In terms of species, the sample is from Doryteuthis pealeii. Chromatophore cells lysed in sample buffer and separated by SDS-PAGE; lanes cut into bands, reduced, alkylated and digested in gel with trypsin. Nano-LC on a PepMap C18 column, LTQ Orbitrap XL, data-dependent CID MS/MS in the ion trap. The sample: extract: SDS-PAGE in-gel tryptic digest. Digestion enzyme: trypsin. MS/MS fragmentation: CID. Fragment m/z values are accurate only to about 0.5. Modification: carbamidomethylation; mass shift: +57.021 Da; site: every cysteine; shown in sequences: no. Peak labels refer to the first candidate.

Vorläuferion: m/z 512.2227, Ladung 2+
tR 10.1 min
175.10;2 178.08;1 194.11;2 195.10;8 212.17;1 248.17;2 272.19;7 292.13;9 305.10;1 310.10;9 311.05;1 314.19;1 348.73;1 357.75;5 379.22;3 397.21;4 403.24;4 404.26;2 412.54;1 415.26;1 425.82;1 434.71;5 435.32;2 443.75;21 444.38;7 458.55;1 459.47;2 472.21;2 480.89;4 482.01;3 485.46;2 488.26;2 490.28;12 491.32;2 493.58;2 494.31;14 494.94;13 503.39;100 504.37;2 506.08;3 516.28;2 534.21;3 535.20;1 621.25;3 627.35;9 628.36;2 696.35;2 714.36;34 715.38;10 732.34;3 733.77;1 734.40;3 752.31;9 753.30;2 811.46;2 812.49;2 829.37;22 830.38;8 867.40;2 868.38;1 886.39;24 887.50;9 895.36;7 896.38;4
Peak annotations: 195.10 is b2 | 272.19 is y2 | 292.13 is b3-H2O | 310.10 is b3 | 357.75 is y6++ | 379.22 is b4-H2O | 397.21 is b4 | 403.24 is y3 | 443.75 is y8++ | 472.21 is y4-H2O | 490.28 is y4 | 491.32 is y4 iso1 | 503.39 is precursor-H2O++ | 534.21 is b5 | 535.20 is b5 iso1 | 621.25 is b6 | 627.35 is y5 | 628.36 is y5 iso1 | 696.35 is y6-H2O | 714.36 is y6 | 715.38 is y6 iso1 | 734.40 is b7-H2O | 752.31 is b7 | 753.30 is b7 iso1 | 829.37 is y7 | 830.38 is y7 iso1 | 886.39 is y8 | 887.50 is y8 iso1
Suggested sequence: HGDSHSMPR (0.99)
Share of listed intensity explained: 76%; Bond coverage: 7 of 8; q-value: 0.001; Protein match: Reflectin-like protein B1 (D3UA45); Order taken from the database: P8-R9